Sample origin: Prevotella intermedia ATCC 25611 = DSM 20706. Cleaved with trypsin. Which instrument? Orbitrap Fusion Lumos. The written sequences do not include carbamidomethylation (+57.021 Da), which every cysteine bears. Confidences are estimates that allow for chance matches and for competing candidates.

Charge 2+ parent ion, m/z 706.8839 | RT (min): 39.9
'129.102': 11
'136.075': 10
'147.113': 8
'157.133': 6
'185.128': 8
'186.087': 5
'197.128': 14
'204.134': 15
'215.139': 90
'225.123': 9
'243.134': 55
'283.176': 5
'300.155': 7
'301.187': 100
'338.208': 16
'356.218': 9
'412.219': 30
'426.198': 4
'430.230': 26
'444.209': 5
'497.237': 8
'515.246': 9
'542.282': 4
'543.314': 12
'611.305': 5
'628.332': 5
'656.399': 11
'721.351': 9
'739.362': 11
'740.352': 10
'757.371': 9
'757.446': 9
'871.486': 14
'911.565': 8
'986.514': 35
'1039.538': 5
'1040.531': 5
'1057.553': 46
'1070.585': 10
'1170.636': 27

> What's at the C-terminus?
K (lysine).

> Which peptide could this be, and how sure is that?
EIIADNTLIEPGK
Confidence in the match: very high
Next best: n/a

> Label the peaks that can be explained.
y1-H2O at 129.102 | y1 at 147.113 | internal IA-CO at 157.133 | internal IA at 185.128 | y2 at 204.134 | a2 at 215.139 | b2-H2O at 225.123 | b2 at 243.134 | y3-H2O at 283.176 | internal IAD at 300.155 | y3 at 301.187 | b3-H2O at 338.208 | b3 at 356.218 | y4-H2O at 412.219 | y4 at 430.230 | internal DNTL at 444.209 | b5 at 542.282 | y5 at 543.314 | y6 at 656.399 | b7-H2O at 739.362 | b7-NH3 at 740.352 | b7 at 757.371 | y7 at 757.446 | y8 at 871.486 | y9 at 986.514 | y10-H2O at 1039.538 | y10-NH3 at 1040.531 | y10 at 1057.553 | y11 at 1170.636